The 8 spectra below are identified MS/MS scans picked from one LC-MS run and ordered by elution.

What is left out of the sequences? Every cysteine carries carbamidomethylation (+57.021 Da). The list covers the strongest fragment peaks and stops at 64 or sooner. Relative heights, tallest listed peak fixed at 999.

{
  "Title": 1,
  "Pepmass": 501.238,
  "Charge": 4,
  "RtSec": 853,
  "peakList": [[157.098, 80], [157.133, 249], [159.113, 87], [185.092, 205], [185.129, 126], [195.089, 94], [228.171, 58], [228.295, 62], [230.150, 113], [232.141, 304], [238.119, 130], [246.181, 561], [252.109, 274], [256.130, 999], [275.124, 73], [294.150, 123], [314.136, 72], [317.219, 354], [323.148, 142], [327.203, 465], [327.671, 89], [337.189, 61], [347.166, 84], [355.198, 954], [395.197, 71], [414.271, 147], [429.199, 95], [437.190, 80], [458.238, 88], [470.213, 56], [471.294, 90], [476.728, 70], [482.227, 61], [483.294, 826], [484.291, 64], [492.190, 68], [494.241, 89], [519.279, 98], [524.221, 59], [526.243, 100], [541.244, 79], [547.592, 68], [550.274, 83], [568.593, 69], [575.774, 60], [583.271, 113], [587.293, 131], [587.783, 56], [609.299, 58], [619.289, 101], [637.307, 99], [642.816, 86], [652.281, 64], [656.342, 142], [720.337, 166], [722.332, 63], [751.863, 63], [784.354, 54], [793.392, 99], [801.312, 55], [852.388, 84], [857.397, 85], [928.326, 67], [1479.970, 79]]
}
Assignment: IANHNSQSVGHHHTSTM(ox)K
P(correct): 99%
Intensity explained: 25%
Bond coverage: 13 of 17
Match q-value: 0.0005
Protein's organism: Bombyx mori
Precursor neutral mass: 2000.923 Da
Annotated peaks:
a(2)	157.133
y(6)	720.337
y(6)-CH4SO	656.342
y(11)-CH4SO++	587.293
b(2)	185.129
y(2)	294.150
y(2)-CH4SO	230.150
y(5)	583.271
y(11)++	619.289
y(9)++	526.243
y(7)-CH4SO	793.392
b(6)	637.307
y(5)-CH4SO	519.279
y(7)++	429.199
y(9)-CH4SO++	494.241
y(7)	857.397
b(8)	852.388
b(5)	550.274
y(3)	395.197
y(15)+++	568.593
b(14)-H2O++	751.863
y(4)	482.227
y(10)++	575.774

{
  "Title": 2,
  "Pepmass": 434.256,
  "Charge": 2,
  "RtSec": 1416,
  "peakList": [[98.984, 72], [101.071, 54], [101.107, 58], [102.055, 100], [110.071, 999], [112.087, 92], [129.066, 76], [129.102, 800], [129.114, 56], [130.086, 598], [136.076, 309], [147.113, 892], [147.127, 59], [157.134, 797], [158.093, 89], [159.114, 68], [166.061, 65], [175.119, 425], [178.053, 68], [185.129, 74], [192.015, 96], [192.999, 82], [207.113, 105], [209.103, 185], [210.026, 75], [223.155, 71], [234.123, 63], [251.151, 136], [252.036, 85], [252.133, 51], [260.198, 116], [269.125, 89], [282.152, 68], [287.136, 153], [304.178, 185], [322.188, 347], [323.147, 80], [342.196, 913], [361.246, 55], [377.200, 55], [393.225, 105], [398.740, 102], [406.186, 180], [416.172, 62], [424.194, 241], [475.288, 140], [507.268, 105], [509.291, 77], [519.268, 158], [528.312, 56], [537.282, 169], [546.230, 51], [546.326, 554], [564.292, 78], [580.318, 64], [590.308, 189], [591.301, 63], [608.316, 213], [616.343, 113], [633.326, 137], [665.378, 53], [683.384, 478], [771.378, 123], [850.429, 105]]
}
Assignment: ALHANTIK
P(correct): 99%
Intensity explained: 71%
Bond coverage: 7 of 7
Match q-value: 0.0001
Protein's organism: Bombyx mori
Precursor neutral mass: 866.497 Da
Annotated peaks:
immonium H	110.071
y(6)++	342.196
y(1)	147.113
y(1)-H2O	129.102
a(2)	157.134
y(1)-NH3	130.086
y(5)	546.326
y(6)	683.384
b(3)	322.188
int(HANT)	424.194
b(6)	608.316
b(6)-H2O	590.308
int(HA)	209.103
b(3)-H2O	304.178
int(ANT)	287.136
y(4)	475.288
int(LH)	251.151
y(2)	260.198
b(5)	507.268
b(4)	393.225
y(7)++	398.740
int(ANT-H2O)	269.125
int(HAN)	323.147
b(2)	185.129
int(LH-CO)	223.155
a(6)	580.318
immonium K	101.107
y(5)-H2O	528.312
y(3)	361.246
y(6)-H2O	665.378

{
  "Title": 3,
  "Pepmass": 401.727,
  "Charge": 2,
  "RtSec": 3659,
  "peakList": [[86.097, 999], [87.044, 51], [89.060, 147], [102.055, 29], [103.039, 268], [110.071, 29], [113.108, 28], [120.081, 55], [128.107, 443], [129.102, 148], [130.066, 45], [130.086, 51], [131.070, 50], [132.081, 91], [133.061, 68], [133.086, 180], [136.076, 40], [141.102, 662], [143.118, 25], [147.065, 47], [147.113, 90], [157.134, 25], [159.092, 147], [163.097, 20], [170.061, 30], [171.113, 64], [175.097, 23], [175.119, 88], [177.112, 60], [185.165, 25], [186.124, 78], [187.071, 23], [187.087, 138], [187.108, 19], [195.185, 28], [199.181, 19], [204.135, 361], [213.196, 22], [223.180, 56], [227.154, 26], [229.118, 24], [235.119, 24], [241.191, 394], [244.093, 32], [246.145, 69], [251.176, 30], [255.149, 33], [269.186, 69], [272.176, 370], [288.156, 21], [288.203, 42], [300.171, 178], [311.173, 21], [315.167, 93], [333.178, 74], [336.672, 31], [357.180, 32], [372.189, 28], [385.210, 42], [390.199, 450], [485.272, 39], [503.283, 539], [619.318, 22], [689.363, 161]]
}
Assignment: LWIGEGK
P(correct): 99%
Intensity explained: 55%
Bond coverage: 6 of 6
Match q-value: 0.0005
Precursor neutral mass: 801.439 Da
Annotated peaks:
immonium L/I	86.097
y(5)	503.283
y(4)	390.199
a(2)	272.176
y(2)	204.135
b(2)	300.171
y(6)	689.363
y(1)-H2O	129.102
immonium W	159.092
y(4)-NH3++	187.087
y(3)-H2O	315.167
y(1)	147.113
y(2)-H2O	186.124
y(3)	333.178
int(IG)	171.113
y(1)-NH3	130.086
y(5)-H2O	485.272
int(IGEG)	357.180
int(GEG)	244.093
y(6)-NH3++	336.672
immonium E	102.055
y(4)-H2O	372.189
int(IG-CO)	143.118
int(GE)	187.071
y(2)-NH3	187.108

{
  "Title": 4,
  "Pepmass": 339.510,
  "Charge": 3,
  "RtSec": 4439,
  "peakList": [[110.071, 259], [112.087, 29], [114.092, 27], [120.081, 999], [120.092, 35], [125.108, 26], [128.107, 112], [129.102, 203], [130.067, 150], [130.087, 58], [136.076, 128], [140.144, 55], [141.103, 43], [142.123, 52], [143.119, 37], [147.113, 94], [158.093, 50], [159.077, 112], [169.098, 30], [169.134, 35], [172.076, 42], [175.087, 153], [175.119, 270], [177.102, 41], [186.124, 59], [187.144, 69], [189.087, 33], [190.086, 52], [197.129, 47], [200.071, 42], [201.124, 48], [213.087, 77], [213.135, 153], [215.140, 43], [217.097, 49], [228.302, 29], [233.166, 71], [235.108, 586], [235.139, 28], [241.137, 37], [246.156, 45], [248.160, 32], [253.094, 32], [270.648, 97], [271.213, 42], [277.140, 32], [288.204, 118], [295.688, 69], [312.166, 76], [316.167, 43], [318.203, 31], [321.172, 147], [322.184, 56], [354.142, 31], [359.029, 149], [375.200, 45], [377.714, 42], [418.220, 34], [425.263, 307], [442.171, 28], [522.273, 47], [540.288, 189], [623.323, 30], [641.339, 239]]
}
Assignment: DFLTDHLR
P(correct): 99%
Intensity explained: 60%
Bond coverage: 6 of 7
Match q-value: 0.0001
Precursor neutral mass: 1015.508 Da
Annotated peaks:
immonium F	120.081
a(2)	235.108
y(3)	425.263
y(1)	175.119
immonium H	110.071
y(5)	641.339
y(4)	540.288
y(3)++	213.135
y(5)++	321.172
y(2)	288.204
y(4)++	270.648
y(5)-H2O++	312.166
int(LT-CO)	187.144
y(1)-NH3	158.093
int(LT-H2O)	197.129
y(4)-H2O	522.273
int(LT)	215.140
y(6)++	377.714
int(DH)	253.094
int(TDH)	354.142
y(5)-H2O	623.323
immonium R-NH3	112.087

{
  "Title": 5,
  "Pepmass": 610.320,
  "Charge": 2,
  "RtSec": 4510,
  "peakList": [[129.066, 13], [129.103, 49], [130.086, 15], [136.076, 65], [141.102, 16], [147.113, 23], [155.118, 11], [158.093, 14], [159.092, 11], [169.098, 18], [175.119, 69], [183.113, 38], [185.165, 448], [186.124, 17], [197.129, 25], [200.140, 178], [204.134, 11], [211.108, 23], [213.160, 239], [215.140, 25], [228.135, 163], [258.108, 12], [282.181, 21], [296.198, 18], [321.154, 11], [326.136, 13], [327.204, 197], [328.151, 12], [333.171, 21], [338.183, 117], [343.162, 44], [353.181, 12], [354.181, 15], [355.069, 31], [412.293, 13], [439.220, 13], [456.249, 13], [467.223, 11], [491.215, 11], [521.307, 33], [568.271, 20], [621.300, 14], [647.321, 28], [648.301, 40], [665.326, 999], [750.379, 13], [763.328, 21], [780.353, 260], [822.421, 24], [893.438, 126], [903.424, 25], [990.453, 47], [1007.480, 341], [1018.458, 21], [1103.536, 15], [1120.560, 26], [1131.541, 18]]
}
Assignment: VLNIDPTEYR
P(correct): 99%
Intensity explained: 85%
Bond coverage: 9 of 9
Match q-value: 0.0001
Precursor neutral mass: 1218.625 Da
Annotated peaks:
y(5)	665.326
a(2)	185.165
y(8)	1007.480
y(6)	780.353
b(2)	213.160
b(3)	327.204
int(LN-CO)	200.140
int(LN)	228.135
y(7)	893.438
y(2)	338.183
y(1)	175.119
immonium Y	136.076
y(8)-NH3	990.453
int(NID)	343.162
y(5)-NH3	648.301
y(5)-H2O	647.321
y(9)	1120.560
y(6)-NH3	763.328
y(4)	568.271
y(9)-NH3	1103.536
y(1)-NH3	158.093
int(LNID)	456.249
int(PTE)	328.151
int(PTEY)	491.215
y(2)-NH3	321.154
y(3)	467.223

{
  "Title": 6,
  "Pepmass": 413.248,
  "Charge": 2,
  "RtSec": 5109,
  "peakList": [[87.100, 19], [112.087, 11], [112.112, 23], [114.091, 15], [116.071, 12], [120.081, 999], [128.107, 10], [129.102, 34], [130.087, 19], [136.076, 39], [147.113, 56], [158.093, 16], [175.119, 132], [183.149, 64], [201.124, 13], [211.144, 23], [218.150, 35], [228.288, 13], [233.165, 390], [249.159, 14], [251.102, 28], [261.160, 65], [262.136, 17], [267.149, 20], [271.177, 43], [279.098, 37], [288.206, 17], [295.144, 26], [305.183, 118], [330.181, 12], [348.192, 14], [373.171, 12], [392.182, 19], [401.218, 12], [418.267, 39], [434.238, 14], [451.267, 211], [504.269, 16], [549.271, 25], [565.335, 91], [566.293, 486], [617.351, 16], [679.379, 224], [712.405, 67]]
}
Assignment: IFFISAK
P(correct): 99%
Intensity explained: 62%
Bond coverage: 6 of 6
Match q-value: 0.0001
Protein's organism: Bombyx mori
Precursor neutral mass: 824.481 Da
Annotated peaks:
immonium F	120.081
a(2)	233.165
b(6)	679.379
y(3)	305.183
y(5)	565.335
y(6)	712.405
b(2)	261.160
y(1)	147.113
y(4)	418.267
y(2)	218.150
y(1)-H2O	129.102
int(FF)	295.144
int(FF-CO)	267.149
y(1)-NH3	130.087
y(6)-NH3++	348.192
y(2)-NH3	201.124

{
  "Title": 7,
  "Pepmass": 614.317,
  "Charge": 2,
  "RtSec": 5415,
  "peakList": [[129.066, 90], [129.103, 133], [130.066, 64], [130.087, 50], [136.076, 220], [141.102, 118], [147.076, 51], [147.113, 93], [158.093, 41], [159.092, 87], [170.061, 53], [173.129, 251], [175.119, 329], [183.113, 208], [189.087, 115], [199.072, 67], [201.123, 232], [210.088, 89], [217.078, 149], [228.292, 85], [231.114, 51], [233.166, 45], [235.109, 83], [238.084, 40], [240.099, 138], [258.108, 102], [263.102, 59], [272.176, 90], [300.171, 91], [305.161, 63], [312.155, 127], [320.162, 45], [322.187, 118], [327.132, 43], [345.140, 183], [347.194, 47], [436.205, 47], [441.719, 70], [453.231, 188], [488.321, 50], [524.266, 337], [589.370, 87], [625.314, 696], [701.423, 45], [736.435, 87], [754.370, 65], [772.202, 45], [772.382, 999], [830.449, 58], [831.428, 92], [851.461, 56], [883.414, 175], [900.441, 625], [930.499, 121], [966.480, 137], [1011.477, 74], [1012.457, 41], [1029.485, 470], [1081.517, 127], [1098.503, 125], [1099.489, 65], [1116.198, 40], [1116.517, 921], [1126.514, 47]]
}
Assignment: FSYEAIIEGAK
P(correct): 90%
Intensity explained: 11%
Bond coverage: 4 of 10
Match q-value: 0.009
Protein's organism: Bombyx mori
Precursor neutral mass: 1226.619 Da
Annotated peaks:
y(2)-NH3	201.123
immonium Y	136.076
y(1)-H2O	129.103
b(10)	1081.517
y(1)	147.113
b(2)	235.109
y(8)	830.449
y(1)-NH3	130.087
y(7)	701.423

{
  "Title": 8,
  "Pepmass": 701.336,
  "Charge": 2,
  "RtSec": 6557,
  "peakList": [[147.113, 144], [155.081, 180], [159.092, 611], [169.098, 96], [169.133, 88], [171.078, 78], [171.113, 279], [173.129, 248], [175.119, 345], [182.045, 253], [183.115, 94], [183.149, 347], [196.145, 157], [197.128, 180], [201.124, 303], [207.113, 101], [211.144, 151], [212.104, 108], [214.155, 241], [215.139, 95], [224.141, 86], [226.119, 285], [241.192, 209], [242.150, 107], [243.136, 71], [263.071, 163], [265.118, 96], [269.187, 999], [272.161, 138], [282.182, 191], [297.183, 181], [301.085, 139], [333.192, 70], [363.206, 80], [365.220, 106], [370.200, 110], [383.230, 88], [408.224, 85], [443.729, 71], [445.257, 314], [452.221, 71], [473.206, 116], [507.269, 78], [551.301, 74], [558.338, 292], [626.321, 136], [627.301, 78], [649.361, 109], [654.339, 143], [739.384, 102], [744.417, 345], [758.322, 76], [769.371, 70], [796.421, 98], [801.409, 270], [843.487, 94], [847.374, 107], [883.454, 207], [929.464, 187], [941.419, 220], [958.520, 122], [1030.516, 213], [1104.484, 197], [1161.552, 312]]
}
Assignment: (pyro)-QIM(ox)TQFFNFAR
P(correct): 90%
Intensity explained: 14%
Bond coverage: 6 of 10
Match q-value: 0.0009
Precursor neutral mass: 1400.657 Da
Annotated peaks:
y(1)	175.119
y(6)	801.409
y(8)	1030.516
y(7)	929.464
a(2)	197.128
y(5)	654.339
b(4)	473.206
b(2)-H2O	207.113
y(4)	507.269

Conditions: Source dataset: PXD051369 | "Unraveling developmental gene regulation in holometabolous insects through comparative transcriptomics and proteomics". Sample species: Bombyx mori. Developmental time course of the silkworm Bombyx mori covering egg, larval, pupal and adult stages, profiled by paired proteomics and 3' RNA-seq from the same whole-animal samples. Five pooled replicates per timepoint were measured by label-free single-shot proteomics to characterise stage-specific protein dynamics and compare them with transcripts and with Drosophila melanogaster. Cleavage enzyme: trypsin. Measured on Orbitrap Exploris 480 (HCD).